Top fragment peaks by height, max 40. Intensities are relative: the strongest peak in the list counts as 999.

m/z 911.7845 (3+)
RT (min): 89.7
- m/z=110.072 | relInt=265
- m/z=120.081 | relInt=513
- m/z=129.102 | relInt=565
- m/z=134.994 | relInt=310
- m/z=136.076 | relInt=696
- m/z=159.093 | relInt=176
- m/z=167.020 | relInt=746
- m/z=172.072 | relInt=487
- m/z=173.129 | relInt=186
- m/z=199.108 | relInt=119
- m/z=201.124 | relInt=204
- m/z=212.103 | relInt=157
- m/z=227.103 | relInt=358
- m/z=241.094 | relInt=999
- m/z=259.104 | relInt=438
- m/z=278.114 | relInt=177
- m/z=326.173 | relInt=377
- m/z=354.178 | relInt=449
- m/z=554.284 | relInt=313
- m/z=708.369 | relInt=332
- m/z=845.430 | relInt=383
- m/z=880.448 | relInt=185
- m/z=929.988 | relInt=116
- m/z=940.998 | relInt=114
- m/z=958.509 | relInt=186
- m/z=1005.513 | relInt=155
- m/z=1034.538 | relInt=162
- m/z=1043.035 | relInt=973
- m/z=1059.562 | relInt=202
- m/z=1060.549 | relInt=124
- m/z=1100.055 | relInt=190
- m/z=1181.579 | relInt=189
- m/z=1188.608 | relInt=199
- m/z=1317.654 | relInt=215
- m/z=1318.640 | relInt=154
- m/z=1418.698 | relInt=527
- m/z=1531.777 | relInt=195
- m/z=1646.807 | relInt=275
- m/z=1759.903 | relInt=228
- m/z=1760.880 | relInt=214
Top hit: NGSIYNPEVLDITEETLHSRFLEG
Posterior probability: 99%
Mods: none; Bonds covered: 16 of 23; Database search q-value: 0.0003; Protein match: Large ribosomal subunit protein uL10 (RPLP0, P05388); Order not fixed by the main ion series: N1-G2, P7-E8, S19-G24
Peak assignments:
ion	m/z
imm. H	110.072
imm. F	120.081
imm. Y	136.076
b2	172.072
int SI-CO	173.129
int PE-CO	199.108
int SI	201.124
int NP	212.103
int PE	227.103
b3-H2O	241.094
b3	259.104
int YN	278.114
int PEV	326.173
b4-H2O	354.178
int PEVLD	554.284
y6	708.369
y7	845.430
y15++	880.448
y16++	929.988
y8	958.509
y18++	1043.035
y9	1059.562
y19++	1100.055
y20++	1181.579
y10	1188.608
y11	1317.654
y12	1418.698
y13	1531.777
y14	1646.807
y15	1759.903

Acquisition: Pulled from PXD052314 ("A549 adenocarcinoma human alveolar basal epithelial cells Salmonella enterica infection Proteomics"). The study's record names Escherichia coli and Homo sapiens. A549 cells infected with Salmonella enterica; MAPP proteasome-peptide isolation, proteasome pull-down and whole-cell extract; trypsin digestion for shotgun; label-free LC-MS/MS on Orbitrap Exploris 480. The sample: strain: A549; material: cells. Which protease was used? None; the peptides were measured undigested. Acquisition details: instrument Orbitrap Exploris 480, fragmentation HCD.